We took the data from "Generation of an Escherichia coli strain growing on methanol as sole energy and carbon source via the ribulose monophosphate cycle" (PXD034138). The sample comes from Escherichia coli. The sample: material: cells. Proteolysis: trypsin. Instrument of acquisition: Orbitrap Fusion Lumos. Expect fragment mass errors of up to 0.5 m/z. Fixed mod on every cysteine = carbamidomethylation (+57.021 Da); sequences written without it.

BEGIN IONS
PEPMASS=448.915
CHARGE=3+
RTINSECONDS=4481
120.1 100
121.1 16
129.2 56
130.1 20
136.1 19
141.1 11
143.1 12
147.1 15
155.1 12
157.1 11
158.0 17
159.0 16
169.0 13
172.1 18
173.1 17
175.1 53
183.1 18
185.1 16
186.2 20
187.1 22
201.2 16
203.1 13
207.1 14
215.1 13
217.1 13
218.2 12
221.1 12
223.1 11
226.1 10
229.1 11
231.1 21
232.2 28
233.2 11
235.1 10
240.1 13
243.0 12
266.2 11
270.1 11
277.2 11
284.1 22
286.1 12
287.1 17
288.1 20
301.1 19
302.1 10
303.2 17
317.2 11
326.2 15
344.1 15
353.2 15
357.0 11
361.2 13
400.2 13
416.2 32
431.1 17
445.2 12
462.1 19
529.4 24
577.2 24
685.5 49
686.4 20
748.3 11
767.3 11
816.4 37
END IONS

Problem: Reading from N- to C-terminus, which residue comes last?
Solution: Arginine, R.

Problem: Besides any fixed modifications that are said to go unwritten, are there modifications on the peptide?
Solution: The answer is no.

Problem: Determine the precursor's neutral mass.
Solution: 1343.723 Da, i.e. (m/z − 1.00728) × 3.

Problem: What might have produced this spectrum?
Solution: IDDGQMGVILKR
How sure: 99%

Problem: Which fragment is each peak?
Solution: 157.1 -> y1-H2O | 175.1 -> y1 | 201.2 -> a2 | 229.1 -> b2 | 303.2 -> y2 | 326.2 -> b3-H2O | 344.1 -> b3 | 416.2 -> y3 | 529.4 -> y4 | 685.5 -> y6 | 686.4 -> y6 M+1 | 816.4 -> b8 or y7

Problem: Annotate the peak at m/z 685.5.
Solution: m/z 685.5 represents y6, namely the last 6 residues (GVILKR), charge 1+.

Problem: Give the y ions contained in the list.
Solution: y1, y2, y3, y4 and y6.